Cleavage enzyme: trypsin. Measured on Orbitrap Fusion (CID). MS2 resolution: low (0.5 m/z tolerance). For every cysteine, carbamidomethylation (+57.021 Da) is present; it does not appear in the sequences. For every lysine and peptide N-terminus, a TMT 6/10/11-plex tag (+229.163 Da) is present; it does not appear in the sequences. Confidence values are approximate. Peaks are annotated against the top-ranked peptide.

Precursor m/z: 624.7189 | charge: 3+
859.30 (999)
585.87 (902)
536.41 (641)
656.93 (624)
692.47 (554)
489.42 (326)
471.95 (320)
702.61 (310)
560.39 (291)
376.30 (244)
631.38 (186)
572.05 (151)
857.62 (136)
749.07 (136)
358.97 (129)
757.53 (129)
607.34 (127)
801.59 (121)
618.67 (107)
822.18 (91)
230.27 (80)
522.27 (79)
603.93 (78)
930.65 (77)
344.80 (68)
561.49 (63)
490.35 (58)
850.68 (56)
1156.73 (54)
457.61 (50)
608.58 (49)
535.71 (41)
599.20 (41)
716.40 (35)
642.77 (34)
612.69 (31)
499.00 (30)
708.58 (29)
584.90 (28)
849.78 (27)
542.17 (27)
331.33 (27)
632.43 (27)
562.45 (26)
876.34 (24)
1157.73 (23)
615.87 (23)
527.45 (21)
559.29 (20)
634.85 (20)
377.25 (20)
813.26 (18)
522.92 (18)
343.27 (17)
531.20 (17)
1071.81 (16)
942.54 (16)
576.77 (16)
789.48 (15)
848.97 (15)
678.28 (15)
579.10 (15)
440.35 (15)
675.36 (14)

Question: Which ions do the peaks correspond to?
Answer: 376.30 [y1 +K], 489.42 [y2 +L], 560.39 [y3 +A], 631.38 [y4 +A], 702.61 [y5 +A], 801.59 [y6 +V], 930.65 [y7 +E], 1156.73 [y9 +PE], 757.53 [y10(2+) +K], 716.40 [b2 +EK], 358.97 [b2(2+)], 471.95 [b4(2+) +PE], 536.41 [b5(2+) +E], 585.87 [b6(2+) +V], 656.93 [b8(2+) +AA], 692.47 [b9(2+) +A], 749.07 [b10(2+) +L], 527.45 [b5-H2O(2+)], 331.33 [a1], 618.67 [prec-H2O(3+)], 377.25 [y1+i], 490.35 [y2+i], 561.49 [y3+i], 632.43 [y4+i], 1157.73 [y9+i]

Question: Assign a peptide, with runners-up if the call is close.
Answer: EKPEEVAAALK
ID confidence: 0.99
Alternative assignments: none

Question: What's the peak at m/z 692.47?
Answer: The annotation at m/z 692.47 is b9(2+), which stands for the first 9 residues (EKPEEVAAA), charge 2+.